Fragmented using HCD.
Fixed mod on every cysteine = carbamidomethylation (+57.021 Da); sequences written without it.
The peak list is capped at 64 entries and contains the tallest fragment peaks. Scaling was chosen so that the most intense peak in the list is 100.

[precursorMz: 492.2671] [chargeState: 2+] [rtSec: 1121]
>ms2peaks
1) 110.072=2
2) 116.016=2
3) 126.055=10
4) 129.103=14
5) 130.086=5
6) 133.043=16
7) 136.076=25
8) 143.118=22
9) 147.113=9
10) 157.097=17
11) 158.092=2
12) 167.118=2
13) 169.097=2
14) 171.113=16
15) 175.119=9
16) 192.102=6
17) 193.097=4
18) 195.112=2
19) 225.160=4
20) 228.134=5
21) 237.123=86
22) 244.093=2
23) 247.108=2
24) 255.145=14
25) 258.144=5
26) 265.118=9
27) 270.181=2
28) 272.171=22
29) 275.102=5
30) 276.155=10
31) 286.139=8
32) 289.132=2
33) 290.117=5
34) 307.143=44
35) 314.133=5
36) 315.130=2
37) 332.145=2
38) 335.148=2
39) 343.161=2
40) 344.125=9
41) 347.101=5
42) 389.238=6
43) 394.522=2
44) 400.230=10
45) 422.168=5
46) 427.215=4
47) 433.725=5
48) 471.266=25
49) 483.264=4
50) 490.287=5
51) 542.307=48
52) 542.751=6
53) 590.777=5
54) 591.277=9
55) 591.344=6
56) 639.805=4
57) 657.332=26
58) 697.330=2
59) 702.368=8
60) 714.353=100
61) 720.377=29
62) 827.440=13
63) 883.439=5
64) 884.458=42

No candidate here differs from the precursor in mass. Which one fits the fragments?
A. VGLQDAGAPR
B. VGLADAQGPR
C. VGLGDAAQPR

C, peptide VGLGDAAQPR. Matched b and y ions by option: 9 for A, 7 for B and 11 for C.

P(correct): 0.99
Interpreted peaks: a2 129.103; GL-CO internal 143.118; b2 157.097; y1-NH3 158.092; GL internal 171.113; y1 175.119; GLG internal 228.134; GDA internal 244.093; y2-NH3 255.145; b3 270.181; y2 272.171; LGD internal 286.139; GDAA internal 315.130; GLGD internal 343.161; y3 400.230; y9-H2O++ 433.725; y4 471.266; p-H2O++ 483.264; y5 542.307; y6 657.332; y7-NH3 697.330; y7 714.353; y8 827.440; y9 884.458